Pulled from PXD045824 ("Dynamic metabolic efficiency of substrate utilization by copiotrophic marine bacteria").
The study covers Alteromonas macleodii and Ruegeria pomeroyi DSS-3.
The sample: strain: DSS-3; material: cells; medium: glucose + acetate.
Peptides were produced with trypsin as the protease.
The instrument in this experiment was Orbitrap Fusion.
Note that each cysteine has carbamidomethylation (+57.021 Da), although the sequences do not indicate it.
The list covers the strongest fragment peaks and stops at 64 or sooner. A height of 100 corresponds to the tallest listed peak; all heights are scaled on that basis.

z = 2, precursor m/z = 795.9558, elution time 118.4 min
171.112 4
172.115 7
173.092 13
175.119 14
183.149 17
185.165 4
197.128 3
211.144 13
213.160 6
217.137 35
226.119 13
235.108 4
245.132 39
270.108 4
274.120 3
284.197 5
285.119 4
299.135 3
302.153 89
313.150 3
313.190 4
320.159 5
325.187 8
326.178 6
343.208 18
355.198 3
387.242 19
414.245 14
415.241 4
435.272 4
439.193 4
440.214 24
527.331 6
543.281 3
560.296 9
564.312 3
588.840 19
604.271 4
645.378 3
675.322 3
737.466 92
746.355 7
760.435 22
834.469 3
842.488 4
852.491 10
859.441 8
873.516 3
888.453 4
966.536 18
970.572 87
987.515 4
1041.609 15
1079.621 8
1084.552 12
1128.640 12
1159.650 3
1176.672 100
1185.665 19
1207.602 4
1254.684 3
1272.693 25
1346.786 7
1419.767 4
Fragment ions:
175.119  y1+
343.208  y3+
414.245  y4+
527.331  y5+
737.466  y7+
852.491  y8+
966.536  y9+
1079.621  y10+
1176.672  y11+
588.840  y11++
645.378  y12++
1346.786  y13+
245.132  b2+
302.153  b3+
415.241  b4+
1159.650  b11-H2O+
217.137  a2+
387.242  a4+
171.112  LG internal
183.149  LP-CO internal
211.144  LP internal
284.197  LGL internal
325.187  PLN internal
440.214  PLND internal
Best hit: MLGLPLNDPILAPAR, 99%
Mods: none
Chemical formula: C72H123N19O19S
Theoretical neutral mass: 1589.8963 Da
Precursor error: +0.4 ppm
Explained intensity: 62%
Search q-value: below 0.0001
From protein: Uncharacterized protein (SPO2724, Q5LPX2)
Position in protein: 979-993
Protein's organism: Ruegeria pomeroyi
Measured neutral mass: 1589.897 Da
Order not shown by the fragments: M1-L2, P9-I10, P13-A14
Likely also present: TAFSGSAPLPVELFR [z=2] - b2+ 173.092, b3+ 320.159, y3+ 435.272, y4+ 564.312, y6+ 760.435, y7+ 873.516, y8+ 970.572, y9+ 1041.609, y10+ 1128.640, y11+ 1185.665, y12+ 1272.693, y13+ 1419.767